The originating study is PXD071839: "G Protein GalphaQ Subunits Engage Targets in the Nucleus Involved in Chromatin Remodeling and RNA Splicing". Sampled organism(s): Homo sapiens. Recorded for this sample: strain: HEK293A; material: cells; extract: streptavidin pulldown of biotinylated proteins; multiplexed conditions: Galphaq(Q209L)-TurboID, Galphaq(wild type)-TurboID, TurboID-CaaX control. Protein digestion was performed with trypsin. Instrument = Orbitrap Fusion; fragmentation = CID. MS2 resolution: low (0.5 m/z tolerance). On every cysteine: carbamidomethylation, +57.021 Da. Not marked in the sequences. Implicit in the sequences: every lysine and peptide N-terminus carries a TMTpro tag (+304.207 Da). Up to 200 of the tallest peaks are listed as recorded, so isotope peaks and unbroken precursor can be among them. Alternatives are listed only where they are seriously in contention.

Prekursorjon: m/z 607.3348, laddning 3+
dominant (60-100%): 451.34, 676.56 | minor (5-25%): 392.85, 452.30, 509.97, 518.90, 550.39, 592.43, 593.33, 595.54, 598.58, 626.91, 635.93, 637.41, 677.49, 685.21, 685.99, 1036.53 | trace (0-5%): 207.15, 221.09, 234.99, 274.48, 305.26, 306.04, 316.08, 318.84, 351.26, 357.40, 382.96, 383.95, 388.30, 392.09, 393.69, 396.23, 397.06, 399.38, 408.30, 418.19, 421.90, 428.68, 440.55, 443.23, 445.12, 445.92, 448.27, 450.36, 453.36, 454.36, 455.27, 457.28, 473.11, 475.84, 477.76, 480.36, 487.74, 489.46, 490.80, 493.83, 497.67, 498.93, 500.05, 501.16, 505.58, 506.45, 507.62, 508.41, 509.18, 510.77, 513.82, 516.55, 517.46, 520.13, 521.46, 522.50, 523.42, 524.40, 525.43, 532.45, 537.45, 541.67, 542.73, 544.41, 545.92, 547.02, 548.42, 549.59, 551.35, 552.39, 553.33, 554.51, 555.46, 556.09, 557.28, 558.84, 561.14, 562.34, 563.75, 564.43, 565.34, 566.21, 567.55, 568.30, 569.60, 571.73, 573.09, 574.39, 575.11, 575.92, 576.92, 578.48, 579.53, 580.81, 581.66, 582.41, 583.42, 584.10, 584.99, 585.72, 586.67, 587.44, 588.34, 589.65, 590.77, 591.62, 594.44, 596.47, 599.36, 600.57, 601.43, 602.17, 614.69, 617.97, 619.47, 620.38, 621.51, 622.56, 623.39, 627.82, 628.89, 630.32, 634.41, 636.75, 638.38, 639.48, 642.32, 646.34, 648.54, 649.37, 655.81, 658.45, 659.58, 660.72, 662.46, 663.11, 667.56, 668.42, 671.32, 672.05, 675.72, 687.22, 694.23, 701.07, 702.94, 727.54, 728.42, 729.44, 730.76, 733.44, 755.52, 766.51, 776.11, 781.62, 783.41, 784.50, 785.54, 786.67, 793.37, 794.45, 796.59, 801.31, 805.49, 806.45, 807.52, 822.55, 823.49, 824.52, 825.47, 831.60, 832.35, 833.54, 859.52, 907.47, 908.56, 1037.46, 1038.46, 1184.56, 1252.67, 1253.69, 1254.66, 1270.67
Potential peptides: {"LTDN[+0.9840]GTEFSVK": 0.85}
Mods: deamidation on N4 | Monoisotopic mass: 1818.9860 Da | Precursor mass error: -1.9 ppm | Matched intensity: 61% | Bonds covered: 4 of 10 | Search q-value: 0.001 | Protein: Kinesin-like protein KIF11 (KIF11, P52732) | Organism: Homo sapiens
Ion assignments: 451.34 [y1 +K] | 550.39 [y2 +V] | 637.41 [y3 +S] | 784.50 [y4 +F] | 392.85 [y4^2] | 1036.53 [b7] | 518.90 [b7^2] | 592.43 [b8^2 +F] | 635.93 [b9^2 +S] | 685.21 [b10^2 +V] | 509.97 [b7-H2O^2] | 583.42 [b8-H2O^2] | 1252.67 [b9-H2O] | 626.91 [b9-H2O^2] | 676.56 [b10-H2O^2] | 601.43 [precursor-H2O^3] | 452.30 [y1 isotope] | 551.35 [y2 isotope] | 638.38 [y3 isotope] | 785.54 [y4 isotope] | 1037.46 [b7 isotope] | 1253.69 [b9-H2O isotope]